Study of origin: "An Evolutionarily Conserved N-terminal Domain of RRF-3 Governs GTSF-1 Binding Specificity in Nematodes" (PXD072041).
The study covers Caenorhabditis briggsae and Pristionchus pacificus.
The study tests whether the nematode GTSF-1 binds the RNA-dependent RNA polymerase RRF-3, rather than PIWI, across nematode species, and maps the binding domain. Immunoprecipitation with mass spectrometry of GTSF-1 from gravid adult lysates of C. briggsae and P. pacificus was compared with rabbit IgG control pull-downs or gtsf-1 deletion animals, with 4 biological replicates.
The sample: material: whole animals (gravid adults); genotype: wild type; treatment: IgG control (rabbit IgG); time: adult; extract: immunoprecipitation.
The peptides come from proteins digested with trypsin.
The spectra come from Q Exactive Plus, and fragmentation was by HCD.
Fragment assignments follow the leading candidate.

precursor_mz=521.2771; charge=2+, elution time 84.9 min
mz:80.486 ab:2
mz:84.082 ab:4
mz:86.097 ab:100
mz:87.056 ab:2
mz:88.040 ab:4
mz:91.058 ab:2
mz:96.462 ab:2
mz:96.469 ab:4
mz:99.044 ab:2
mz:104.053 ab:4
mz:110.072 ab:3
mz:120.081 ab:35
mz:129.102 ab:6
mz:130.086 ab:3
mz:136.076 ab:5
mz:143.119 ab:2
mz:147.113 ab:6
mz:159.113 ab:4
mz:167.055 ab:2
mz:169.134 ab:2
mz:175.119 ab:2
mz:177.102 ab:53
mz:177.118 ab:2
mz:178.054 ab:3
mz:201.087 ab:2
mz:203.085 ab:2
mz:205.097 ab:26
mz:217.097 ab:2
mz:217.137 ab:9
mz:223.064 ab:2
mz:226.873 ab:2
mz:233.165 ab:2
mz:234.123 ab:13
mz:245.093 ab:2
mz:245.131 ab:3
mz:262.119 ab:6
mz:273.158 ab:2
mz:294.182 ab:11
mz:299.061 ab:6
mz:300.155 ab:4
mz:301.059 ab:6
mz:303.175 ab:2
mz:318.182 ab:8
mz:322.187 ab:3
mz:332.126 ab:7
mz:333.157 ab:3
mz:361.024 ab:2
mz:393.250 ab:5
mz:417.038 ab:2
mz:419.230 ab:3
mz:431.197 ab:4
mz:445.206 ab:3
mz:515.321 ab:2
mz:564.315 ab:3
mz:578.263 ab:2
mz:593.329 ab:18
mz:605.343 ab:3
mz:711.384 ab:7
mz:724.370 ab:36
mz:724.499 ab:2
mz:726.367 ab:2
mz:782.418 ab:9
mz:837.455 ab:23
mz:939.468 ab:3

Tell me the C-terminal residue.
K (lysine).

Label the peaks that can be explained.
147.113 y1 | 294.182 y2 | 393.250 y3 | 593.329 y5 | 724.370 y6 | 837.455 y7 | 419.230 y7++ | 205.097 b2 | 318.182 b3 | 129.102 y1-H2O | 130.086 y1-NH3 | 177.102 a2 | 201.087 internal AE | 203.085 internal MA | 217.137 internal IM-CO | 245.131 internal IM | 300.155 internal AEV | 332.126 internal MAE | 431.197 internal MAEV | 84.082 K-NH3 immonium | 86.097 L/I immonium | 104.053 M immonium | 120.081 F immonium

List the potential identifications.
GFIMAEVFK (confidence 0.99)

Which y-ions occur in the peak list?
y1, y2, y3, y5, y6 and y7.

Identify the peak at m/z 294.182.
For m/z 294.182, the assignment is y2: the last 2 residues (FK), charge 1+.